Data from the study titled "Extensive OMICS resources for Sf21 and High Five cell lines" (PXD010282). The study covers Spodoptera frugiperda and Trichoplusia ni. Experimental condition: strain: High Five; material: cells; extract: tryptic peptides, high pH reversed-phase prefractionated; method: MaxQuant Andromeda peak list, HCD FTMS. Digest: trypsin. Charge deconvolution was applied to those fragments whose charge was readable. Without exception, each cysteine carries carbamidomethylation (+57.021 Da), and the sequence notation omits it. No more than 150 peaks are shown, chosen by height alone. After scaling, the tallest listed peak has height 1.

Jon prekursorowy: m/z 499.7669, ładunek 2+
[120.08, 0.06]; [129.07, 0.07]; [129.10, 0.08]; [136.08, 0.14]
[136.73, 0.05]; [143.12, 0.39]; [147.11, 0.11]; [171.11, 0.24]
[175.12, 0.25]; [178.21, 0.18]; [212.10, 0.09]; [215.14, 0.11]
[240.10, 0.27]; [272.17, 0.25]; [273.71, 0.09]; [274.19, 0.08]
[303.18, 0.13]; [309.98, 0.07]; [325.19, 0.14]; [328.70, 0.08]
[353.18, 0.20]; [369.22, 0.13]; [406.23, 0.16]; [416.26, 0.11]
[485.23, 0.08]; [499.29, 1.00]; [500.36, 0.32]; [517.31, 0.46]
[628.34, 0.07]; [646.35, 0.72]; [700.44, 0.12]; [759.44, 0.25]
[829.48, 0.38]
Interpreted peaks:
175.12,y1 +R
303.18,y2 +Q
416.26,y3 +L
517.31,y4 +T
646.35,y5 +E
759.44,y6 +I
240.10,b2 +[Gln->pyro-Glu]-QQ
353.18,b3 +I
628.34,y5-H2O
212.10,a2
325.19,a3
215.14,int. TL
Best candidate: [Gln->pyro-Glu]-QQIETLQR
Confidence: confident
Modified residues: cyclisation to pyroglutamate on the N-terminus
Chemical formula: C42H71N13O15
Mass error: -0.0 ppm
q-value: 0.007
Observed mass: 997.519 Da
Order not fixed by the main ion series: Q1-Q2